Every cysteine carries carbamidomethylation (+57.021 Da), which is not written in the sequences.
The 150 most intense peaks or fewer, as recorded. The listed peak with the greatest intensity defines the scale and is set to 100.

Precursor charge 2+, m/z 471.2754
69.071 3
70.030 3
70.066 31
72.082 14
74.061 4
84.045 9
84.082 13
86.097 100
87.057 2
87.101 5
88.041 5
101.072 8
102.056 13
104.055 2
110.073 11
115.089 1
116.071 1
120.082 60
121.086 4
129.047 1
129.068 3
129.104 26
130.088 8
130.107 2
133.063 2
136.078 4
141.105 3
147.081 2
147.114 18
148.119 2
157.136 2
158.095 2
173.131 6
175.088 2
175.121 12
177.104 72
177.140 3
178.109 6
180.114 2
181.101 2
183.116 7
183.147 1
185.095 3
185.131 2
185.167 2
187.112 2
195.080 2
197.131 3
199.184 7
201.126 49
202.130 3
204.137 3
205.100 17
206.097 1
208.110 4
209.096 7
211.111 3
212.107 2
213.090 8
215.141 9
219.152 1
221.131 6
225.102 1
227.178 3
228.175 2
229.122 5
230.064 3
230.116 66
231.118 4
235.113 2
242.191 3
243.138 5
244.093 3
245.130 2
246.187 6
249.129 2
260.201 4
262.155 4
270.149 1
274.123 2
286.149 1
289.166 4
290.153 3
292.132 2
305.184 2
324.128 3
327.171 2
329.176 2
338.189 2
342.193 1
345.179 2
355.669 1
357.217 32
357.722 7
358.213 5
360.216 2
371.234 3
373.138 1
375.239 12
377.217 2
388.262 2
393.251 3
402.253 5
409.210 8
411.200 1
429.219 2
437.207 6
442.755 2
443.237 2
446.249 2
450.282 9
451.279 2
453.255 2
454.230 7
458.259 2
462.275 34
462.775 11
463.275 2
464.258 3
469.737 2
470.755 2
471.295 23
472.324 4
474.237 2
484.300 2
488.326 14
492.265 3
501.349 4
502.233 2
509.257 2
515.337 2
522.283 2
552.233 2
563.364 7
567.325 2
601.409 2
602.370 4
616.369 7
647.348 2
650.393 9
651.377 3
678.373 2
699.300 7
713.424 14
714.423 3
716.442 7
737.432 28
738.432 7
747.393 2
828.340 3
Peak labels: imm L/I = 86.10, a2 = 201.13, p-H2O(2+) = 462.28, y6(2+) = 357.22, imm P = 70.07, y1-H2O = 129.10, y1 = 147.11, y6 = 713.42, imm K-NH3 = 84.08, p-H2O(2+)+i = 462.78, imm Q-NH3 = 84.05, y1-NH3 = 130.09, imm Q = 101.07, y5 = 616.37, y6(2+)+i = 357.72, b2 = 229.12, a1 = 88.04, imm L/I+i = 87.10, y4 = 501.35, y2 = 260.20, y2-H2O = 242.19, a2+i = 202.13, b2-H2O = 211.11, y3-NH3 = 371.23, y6+i = 714.42, y3 = 388.26, internal PDIQI = 567.33, p-H2O(2+)+2i = 463.28, y1+i = 148.12, y1-H2O+i = 130.11
Top hit: DLPDIQIK, highly likely, 90%
Mods: none; Molecular formula: C42H72N10O14; Error: +14.1 ppm; Intensity explained: 38%; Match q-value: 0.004; From protein: DNA-dependent protein kinase catalytic subunit (PRKDC, P78527); Position in protein: 2779-2786; Observed mass: 940.536 Da; Order not shown by the fragments: D1-L2

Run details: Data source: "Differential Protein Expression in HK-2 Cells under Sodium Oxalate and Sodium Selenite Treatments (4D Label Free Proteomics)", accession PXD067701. The sample material stems from Homo sapiens. The sample: strain: HK-2; material: cells. Peptides were generated by digestion with trypsin. The instrument in this experiment was Q Exactive; ions were fragmented by HCD.